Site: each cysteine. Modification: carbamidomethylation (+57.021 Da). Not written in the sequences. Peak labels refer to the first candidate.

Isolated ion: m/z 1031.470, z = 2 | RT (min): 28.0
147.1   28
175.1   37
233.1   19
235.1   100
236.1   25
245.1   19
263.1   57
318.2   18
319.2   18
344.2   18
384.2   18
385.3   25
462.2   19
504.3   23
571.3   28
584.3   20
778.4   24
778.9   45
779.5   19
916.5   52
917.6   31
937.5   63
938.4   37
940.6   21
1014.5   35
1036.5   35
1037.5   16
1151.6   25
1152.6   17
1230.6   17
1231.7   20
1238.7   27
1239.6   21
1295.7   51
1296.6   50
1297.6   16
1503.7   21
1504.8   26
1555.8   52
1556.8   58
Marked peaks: 147.1: y1, 504.3: y4, 937.5: y8, 1036.5: y9, 1151.6: y10, 1238.7: y11, 1295.7: y12, 1555.8: y14, 778.4: y14^2, 263.1: b2, 245.1: b2-H2O, 235.1: a2, 938.4: y8 13C, 1037.5: y9 13C, 1152.6: y10 13C, 1239.6: y11 13C, 1296.6: y12 13C, 1556.8: y14 13C
Best candidate: YVEDPYGSDVGYNVDEIK [secure]
Elemental formula: C92H132N20O34
Theoretical neutral mass: 2060.9215 Da
Cleavages seen: 9 of 17
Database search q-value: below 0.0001
Protein match: Uncharacterized protein (Nmar_0630, A9A397)
Organism: Nitrosopumilus maritimus
Measured neutral mass: 2060.925 Da

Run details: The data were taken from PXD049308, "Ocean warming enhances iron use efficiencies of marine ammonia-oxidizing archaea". Taxon: Nitrosopumilus maritimus SCM1. Sample conditions: strain: SCM1; material: whole cells; medium: trace metal clean medium with 1 mM ammonia. Digestion: trypsin. For these measurements the instrument was Orbitrap Fusion. Fragment tolerance: 0.5 m/z.